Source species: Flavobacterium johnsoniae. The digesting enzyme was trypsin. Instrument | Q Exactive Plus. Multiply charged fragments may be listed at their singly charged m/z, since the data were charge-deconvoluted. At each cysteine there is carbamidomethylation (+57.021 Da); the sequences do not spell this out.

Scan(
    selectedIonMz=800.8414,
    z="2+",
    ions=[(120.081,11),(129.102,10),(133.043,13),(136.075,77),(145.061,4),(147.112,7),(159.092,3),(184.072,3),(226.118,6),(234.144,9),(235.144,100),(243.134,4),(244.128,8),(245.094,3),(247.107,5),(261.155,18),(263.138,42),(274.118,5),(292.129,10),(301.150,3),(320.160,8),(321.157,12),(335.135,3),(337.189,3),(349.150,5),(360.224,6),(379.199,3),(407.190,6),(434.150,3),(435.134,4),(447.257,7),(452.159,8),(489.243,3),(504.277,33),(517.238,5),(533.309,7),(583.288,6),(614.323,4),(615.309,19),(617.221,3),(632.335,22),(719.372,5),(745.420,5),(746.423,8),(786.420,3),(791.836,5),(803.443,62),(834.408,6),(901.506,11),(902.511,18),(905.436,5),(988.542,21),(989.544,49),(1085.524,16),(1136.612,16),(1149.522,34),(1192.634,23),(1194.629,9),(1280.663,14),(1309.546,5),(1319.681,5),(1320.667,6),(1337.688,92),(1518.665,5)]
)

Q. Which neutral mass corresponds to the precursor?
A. Multiplying (m/z − 1.00728) by 2 gives a neutral mass of 1599.668 Da.

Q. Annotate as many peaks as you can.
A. 129.102 -> y1-H2O, 133.043 -> imm(C(cam)), 136.075 -> imm(Y), 147.112 -> y1, 159.092 -> imm(W), 234.144 -> y2, 274.118 -> b2-H2O, 292.129 -> b2, 434.150 -> b3-H2O, 435.134 -> b3-NH3, 452.159 -> b3, 533.309 -> y4, 617.221 -> internal-PM[+15.9949]ADAD, 719.372 -> y6, 791.836 -> prec-H2O++, 905.436 -> y8, 1085.524 -> y10-CH4SO, 1149.522 -> y10, 1309.546 -> y11

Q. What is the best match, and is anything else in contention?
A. QYCPM[+15.9949]ADADWLSK - near certain

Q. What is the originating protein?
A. DUF3347 domain-containing protein (SAMN05444388_103170, A0A1M5KQ10), residues 140 to 152.

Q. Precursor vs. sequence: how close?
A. The calculated m/z is 800.8422, so the error is -0.9 ppm.

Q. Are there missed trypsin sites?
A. The peptide contains none.